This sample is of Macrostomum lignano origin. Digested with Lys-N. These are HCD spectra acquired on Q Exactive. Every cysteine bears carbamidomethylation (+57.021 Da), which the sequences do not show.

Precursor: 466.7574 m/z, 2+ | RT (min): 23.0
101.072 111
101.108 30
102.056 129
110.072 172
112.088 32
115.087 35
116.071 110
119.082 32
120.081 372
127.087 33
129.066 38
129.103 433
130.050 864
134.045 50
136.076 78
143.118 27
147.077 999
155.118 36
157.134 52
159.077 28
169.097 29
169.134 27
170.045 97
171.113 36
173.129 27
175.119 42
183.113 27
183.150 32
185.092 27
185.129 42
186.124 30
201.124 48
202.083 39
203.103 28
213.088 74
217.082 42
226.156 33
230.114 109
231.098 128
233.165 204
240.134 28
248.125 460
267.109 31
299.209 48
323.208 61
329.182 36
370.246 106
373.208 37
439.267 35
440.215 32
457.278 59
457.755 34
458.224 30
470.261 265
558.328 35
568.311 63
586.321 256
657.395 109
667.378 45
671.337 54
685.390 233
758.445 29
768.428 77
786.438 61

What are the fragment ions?
y1 at 147.077, y2 at 248.125, b2 at 186.124, b3 at 299.209, b4 at 370.246, b5 at 457.278, b6 at 586.321, b7 at 685.390, b8 at 786.438, y1-H2O at 129.066, y1-NH3 at 130.050, y2-H2O at 230.114, y2-NH3 at 231.098, y3-H2O at 329.182, y4-H2O at 458.224, b2-NH3 at 169.097, b5-H2O at 439.267, b6-H2O at 568.311, b7-H2O at 667.378, b8-H2O at 768.428, a1 at 101.108, a6 at 558.328, a7 at 657.395, a8 at 758.445, p-H2O++ at 457.755, int(GL-CO) at 143.118, int(LA-CO) at 157.134, int(AS) at 159.077, int(GL) at 171.113, int(VT-CO) at 173.129, int(VT-H2O) at 183.113, int(LA) at 185.129, int(VT) at 201.124, int(SE) at 217.082, imm Q at 101.072, imm E at 102.056

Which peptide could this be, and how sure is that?
KGLASEVTQ
Confidence: very high, 99%

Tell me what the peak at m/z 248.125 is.
The ion at m/z 248.125 is y2, corresponding to the last 2 residues (TQ), charge 1+.